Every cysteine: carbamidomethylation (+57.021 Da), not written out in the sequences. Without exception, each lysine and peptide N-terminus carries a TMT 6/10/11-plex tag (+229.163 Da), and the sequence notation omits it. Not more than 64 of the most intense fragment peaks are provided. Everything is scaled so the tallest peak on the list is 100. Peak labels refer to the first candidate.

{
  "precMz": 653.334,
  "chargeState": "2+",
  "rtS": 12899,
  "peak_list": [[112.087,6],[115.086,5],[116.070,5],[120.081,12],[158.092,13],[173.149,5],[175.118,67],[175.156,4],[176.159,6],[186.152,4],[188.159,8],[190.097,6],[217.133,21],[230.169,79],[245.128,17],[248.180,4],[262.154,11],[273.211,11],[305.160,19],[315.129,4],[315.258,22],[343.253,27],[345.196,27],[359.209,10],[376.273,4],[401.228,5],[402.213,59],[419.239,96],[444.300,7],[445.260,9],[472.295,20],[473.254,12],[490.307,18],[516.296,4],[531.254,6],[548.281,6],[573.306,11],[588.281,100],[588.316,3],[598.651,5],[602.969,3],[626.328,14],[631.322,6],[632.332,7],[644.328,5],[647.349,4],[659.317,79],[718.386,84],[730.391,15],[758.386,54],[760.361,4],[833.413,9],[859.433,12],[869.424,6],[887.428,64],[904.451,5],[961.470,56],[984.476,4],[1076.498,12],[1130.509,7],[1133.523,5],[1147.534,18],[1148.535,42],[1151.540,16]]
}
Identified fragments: 175.118 y(1); 419.239 y(3); 548.281 y(4); 647.349 y(5); 718.386 y(6); 833.413 y(7); 904.451 y(8); 961.470 y(9); 345.196 b(1); 402.213 b(2); 473.254 b(3); 588.281 b(4); 659.317 b(5); 758.386 b(6); 887.428 b(7); 984.476 b(8); 158.092 y(1)-NH3; 305.160 y(2)-NH3; 401.228 y(3)-H2O; 531.254 y(4)-NH3; 869.424 b(7)-H2O; 445.260 a(3); 631.322 a(5); 730.391 a(6); 859.433 a(7); 644.328 precursor-H2O^2; 217.133 int PF-CO; 245.128 int PF; 315.129 int GADA; 112.087 R-NH3 immonium; 120.081 F immonium; 230.169 cleaved tag
Interpretation: DGADAVEPFR (high)
Formula: C54[13C]4H89N14[15N]O19
Source protein: Nucleoside diphosphate kinase (CHLRE_12g558700v5, A8JGW5)
Location: 315-324
Taxon: Chlamydomonas reinhardtii
Neutral mass: 1304.653 Da
Stretches of unproven order: none

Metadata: Sample source (organism): Chlamydomonas reinhardtii. Sample conditions: method: TMT 6-plex, Q Exactive Plus. Digestion was done with trypsin. The method of fragmentation was HCD.